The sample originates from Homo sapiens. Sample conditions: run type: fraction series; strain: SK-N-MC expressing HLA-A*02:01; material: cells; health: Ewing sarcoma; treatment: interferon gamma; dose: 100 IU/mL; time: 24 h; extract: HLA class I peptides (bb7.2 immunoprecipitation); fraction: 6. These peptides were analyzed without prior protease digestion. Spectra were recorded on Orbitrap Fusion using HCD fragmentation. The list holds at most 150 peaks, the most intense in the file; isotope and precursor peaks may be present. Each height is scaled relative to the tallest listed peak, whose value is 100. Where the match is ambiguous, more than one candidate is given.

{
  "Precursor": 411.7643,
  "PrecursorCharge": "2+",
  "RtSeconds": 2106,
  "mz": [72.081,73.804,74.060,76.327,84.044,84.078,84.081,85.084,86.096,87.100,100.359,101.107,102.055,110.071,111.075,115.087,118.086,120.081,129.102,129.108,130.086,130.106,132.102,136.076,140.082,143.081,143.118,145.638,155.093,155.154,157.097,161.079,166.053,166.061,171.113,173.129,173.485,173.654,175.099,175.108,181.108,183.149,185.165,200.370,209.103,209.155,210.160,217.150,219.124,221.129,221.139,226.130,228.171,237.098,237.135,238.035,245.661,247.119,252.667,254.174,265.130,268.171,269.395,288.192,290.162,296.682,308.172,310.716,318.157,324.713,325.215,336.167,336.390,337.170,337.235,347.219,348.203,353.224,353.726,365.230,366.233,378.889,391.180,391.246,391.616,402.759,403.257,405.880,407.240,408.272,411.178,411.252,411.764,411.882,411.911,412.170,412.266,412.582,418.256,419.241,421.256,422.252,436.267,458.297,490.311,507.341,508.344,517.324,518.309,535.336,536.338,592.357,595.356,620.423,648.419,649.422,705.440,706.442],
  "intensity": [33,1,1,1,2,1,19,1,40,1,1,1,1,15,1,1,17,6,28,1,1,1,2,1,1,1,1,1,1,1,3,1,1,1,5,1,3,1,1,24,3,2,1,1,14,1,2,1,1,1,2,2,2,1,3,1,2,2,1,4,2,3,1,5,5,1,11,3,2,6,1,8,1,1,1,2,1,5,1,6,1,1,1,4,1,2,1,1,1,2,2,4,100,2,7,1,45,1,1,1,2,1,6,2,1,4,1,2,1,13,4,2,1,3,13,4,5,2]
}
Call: KVHAVIGV (secure)
Modifications: none; Elemental formula: C38H67N11O9; Monoisotopic mass: 821.5123 Da; Precursor mass error: +2.1 ppm; Matched intensity: 69%; Cleavages seen: 6 of 7; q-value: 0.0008; Source protein: 26S proteasome regulatory subunit 4 (PSMC1, P62191); Residues: 155-162; Species: Homo sapiens; Measured neutral mass: 821.514 Da
Annotation: 118.086: y1 | 175.108: y2 | 288.192: y3 | 458.297: y5 | 595.356: y6 | 228.171: b2 | 365.230: b3 | 436.267: b4 | 535.336: b5 | 268.171: b5^2+ | 648.419: b6 | 324.713: b6^2+ | 705.440: b7 | 353.224: b7^2+ | 157.097: y2-H2O | 210.160: b2-H2O | 347.219: b3-H2O | 348.203: b3-NH3 | 418.256: b4-H2O | 419.241: b4-NH3 | 517.324: b5-H2O | 518.309: b5-NH3 | 101.107: a1 | 337.235: a3 | 408.272: a4 | 507.341: a5 | 620.423: a6 | 402.759: precursor-H2O^2+ | 411.764: precursor^2+ | 143.118: int. AV-CO | 171.113: int. AV | 181.108: int. HA-CO | 209.103: int. HA | 237.135: int. VH | 308.172: int. VHA | 407.240: int. VHAV | 421.256: int. HAVI | 72.081: imm. V | 84.081: imm. K-NH3 | 86.096: imm. L/I | 110.071: imm. H | 85.084: imm. K-NH3 13C | 87.100: imm. L/I 13C | 111.075: imm. H 13C | 325.215: b6^2+ 13C | 353.726: b7^2+ 13C | 366.233: b3 13C | 403.257: precursor-H2O^2+ 13C | 508.344: a5 13C | 536.338: b5 13C | 649.422: b6 13C | 706.442: b7 13C